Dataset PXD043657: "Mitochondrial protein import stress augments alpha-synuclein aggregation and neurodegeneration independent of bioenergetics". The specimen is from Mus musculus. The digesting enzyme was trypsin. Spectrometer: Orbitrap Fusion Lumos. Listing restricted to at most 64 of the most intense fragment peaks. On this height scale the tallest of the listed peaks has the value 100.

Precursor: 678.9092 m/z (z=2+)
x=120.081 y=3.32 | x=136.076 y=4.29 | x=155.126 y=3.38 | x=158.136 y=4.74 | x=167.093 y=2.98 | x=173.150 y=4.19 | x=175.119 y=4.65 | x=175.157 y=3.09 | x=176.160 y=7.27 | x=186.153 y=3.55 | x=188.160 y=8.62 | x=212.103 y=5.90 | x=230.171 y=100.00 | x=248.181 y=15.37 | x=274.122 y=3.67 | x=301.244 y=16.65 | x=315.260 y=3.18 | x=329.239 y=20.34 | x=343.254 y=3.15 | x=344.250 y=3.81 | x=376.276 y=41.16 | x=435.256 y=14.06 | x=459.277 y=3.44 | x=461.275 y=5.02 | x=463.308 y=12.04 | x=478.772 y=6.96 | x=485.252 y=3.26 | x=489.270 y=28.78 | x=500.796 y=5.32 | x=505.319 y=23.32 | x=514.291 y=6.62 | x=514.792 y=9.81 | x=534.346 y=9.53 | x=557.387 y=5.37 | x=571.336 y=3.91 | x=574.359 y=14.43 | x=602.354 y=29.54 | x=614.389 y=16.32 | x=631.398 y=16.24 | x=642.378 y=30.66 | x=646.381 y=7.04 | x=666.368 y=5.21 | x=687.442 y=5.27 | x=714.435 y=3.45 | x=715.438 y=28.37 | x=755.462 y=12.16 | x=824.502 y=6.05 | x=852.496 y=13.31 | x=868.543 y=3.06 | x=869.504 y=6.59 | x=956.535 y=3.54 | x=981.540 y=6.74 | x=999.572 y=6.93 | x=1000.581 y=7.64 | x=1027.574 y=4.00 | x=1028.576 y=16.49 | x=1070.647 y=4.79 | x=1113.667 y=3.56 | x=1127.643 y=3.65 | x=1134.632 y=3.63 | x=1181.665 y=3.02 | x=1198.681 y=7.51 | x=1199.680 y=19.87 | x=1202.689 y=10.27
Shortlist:
1. [+229.1629]-VC[+57.0215]LLHEK[+229.1629] (confidence 99%)
Theoretical neutral mass: 1355.8001 Da
Precursor mass error: +2.8 ppm
Explained intensity: 59%
Backbone bonds with an ion: 6 of 6
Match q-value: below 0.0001
Protein: Albumin (Alb, P07724)
Protein positions: 484-490
Fragment annotation:
  230.17 intact tag
  274.12 C[+57.0215]L internal
  301.24 a1
  329.24 b1
  376.28 y1
  461.28 a2
  489.27 b2
  505.32 y2
  514.79 y6++
  574.36 a3
  602.35 b3
  642.38 y3
  687.44 a4
  715.44 b4
  755.46 y4
  824.50 a5
  852.50 b5
  868.54 y5
  981.54 b6
  1028.58 y6
Probably co-isolated: [+229.1629]-RPISADSAIM[+15.9949]NPASK[+229.1629]/3 at m/z 678.05, with y2 463.31, y3 534.35, y4 631.40, b6 869.50, b7 956.54, b8 1027.57